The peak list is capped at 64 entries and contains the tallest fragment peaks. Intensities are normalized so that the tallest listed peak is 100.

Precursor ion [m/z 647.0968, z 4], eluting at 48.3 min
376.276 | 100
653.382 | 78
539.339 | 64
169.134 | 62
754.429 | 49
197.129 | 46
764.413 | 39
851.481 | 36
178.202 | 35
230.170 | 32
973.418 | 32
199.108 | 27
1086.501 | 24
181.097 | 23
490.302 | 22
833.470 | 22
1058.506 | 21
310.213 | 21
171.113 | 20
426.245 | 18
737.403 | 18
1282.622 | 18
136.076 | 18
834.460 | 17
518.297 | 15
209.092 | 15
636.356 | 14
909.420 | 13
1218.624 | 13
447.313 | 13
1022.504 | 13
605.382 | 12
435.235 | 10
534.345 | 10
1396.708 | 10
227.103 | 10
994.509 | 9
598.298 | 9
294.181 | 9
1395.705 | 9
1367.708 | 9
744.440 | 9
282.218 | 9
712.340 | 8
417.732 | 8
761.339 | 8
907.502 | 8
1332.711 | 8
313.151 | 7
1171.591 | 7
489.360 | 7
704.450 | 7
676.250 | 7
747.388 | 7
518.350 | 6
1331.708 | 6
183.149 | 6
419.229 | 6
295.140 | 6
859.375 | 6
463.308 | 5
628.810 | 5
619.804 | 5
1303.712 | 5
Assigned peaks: y1+ +K(tmt) 376.28, y2+ +Y 539.34, y3+ +N 653.38, y4+ +T 754.43, y5+ +P 851.48, y5++ 426.25, b2+ +EP 227.10, y3-NH3+ 636.36, y4-NH3+ 737.40, y5-H2O+ 833.47, y5-NH3+ 834.46, y5-NH3++ 417.73, b2-H2O+ 209.09, b4-H2O+ 419.23, b5-H2O+ 518.30, a2+ 199.11, internal PV-CO 169.13, internal GI 171.11, internal PV 197.13, internal PTN-H2O 295.14, internal IPV 310.21, internal PTN 313.15, internal PTVH 435.24, internal PTVHY 598.30, internal PTVHYN 712.34, imm(Y) 136.08, whole tag 230.17
Interpretation: EPIPVLPTVHYNM(ox)GGIPTNYK(tmt)
Probability correct: 0.85
PTMs: oxidation on M13 and a TMT 6/10/11-plex tag on K21
Chemical formula: C116[13C]4H186N27[15N]O33S
Calculated monoisotopic mass: 2584.3562 Da
Share of listed intensity explained: 62%
Backbone bonds with an ion: 6 of 20
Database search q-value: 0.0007
Source protein: Succinate dehydrogenase [ubiquinone] flavoprotein subunit, mitochondrial (Sdha, Q8K2B3)
Protein's organism: Mus musculus
Precursor neutral mass: 2584.358 Da

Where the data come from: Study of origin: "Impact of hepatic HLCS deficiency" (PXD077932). The sample originates from Mus musculus. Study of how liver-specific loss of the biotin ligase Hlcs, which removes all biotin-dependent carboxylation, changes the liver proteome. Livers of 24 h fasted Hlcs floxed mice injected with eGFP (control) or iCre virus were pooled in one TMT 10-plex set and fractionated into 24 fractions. Sample conditions: run type: fraction series; material: liver; genotype: Hlcs floxed; time: 24 h fasted; tmt mix: eGFP-injected control and iCre-injected Hlcs liver knockout; fraction: 2. Digestion protease: trypsin. Fragment spectra were generated by HCD and measured on Orbitrap Fusion Lumos.